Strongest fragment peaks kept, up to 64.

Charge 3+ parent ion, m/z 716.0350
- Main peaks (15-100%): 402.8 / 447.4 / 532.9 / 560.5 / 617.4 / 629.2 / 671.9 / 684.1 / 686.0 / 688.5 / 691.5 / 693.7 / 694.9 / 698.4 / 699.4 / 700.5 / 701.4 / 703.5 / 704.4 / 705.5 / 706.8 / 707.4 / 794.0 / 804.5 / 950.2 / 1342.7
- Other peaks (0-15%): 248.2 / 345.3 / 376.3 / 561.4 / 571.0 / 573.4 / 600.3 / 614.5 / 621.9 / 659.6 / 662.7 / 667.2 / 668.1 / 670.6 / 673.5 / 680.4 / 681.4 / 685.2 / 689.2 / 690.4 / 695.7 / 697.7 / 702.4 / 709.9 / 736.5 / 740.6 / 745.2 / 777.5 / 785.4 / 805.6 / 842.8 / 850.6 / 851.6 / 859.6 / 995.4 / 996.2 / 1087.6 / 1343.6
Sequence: [TMT6plex]-Q[Ammonia-loss]GDEVSVHYDPM[Oxidation]IAK[TMT6plex]
Certainty: tentative, 50%
Runners-up: [TMT6plex]-Q[Ammonia-loss]GDEVSVHYDP[Oxidation]MIAK[TMT6plex] - doubtful, 10%
Positional isomers that this scan does not fully resolve.
Fragment annotation (top candidate): 376.3 y_1, 402.8 y_5 2+, 447.4 y_2, 532.9 b_8 2+ or y_7-H2O 2+, 560.5 y_3, 561.4 y_3 isotope, 614.5 b_9 2+, 662.7 b_10-H2O 2+, 671.9 b_10 2+, 703.5 y_10 2+, 707.4 y_4, 794.0 b_12 2+, 804.5 y_5, 805.6 y_5 isotope, 850.6 b_13 2+, 1342.7 b_10, 1343.6 b_10 isotope

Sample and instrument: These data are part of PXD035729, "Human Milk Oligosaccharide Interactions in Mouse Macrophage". Derived from Mus musculus. Recorded for this sample: strain: RAW 264.7; material: macrophage cells; extract: streptavidin enrichment of probe-crosslinked proteins. The digestion used trypsin. How were the ions fragmented? By CID. MS2 resolution: low (0.5 m/z tolerance).